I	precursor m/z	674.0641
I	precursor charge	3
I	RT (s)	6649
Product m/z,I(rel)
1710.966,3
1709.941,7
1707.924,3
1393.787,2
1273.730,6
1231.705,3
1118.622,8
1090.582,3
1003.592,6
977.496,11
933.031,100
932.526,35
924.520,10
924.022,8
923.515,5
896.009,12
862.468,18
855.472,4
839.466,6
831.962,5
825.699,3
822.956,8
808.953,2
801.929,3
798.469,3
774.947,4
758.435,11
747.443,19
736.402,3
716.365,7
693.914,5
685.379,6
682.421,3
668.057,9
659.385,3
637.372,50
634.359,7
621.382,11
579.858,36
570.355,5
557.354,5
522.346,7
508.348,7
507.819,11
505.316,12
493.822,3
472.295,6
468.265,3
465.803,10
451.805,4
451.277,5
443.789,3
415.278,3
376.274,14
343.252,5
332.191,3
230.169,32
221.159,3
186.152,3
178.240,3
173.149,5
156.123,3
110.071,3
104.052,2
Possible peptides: {"(tmt)-LEK(tmt)TIDDLEEK(tmt)": "99%"}
Modifications: a TMT 6/10/11-plex tag on the N-terminus, a TMT 6/10/11-plex tag on K3 and a TMT 6/10/11-plex tag on K11
Calculated monoisotopic mass: 2019.1708 Da
Backbone bonds with an ion: 10 of 10
Stretches of unproven order: none
Ion assignments: 230.169 = whole tag, 343.252 = b1, 376.274 = y1, 415.278 = b3++, 465.803 = b4++, 472.295 = b2, 505.316 = y2, 522.346 = b5++, 579.858 = b6++, 634.359 = y3, 637.372 = b7++, 668.057 = precursor-H2O+++, 693.914 = b8++, 747.443 = y4, 758.435 = b9++, 774.947 = y9++, 822.956 = b10++, 839.466 = y10++, 862.468 = y5, 977.496 = y6, 1090.582 = y7, 1273.730 = b7

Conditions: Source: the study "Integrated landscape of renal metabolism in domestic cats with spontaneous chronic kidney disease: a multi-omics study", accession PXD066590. Organism(s): Felis catus. Experimental condition: material: kidney cortex. Cleaved with trypsin. The mass spectrometer used for acquisition was Orbitrap Fusion Lumos.